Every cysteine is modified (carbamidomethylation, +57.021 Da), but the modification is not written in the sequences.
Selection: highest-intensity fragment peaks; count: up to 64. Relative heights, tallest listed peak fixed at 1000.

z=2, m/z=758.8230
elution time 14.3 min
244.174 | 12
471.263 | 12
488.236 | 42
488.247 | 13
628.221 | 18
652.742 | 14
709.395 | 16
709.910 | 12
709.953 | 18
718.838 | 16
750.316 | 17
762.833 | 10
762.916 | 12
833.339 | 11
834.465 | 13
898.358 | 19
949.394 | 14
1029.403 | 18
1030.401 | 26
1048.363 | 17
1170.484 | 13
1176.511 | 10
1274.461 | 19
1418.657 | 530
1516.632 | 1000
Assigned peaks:
y4 488.236
y6 750.316
b4 471.263
b8 1029.403
precursor 1516.632
Interpretation: GRKES[Phospho]EFDDEPK
Est. probability: 0.90
Other possibilities: none found
Molecular formula: C60H94N17O27P
Monoisotopic mass: 1515.6243 Da
Cleavages seen: 3 of 11
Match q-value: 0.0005
Organism: Homo sapiens
Precursor neutral mass: 1515.631 Da

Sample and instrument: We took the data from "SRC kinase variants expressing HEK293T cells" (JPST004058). The sample analysed here came from Homo sapiens. Digestion enzyme: trypsin.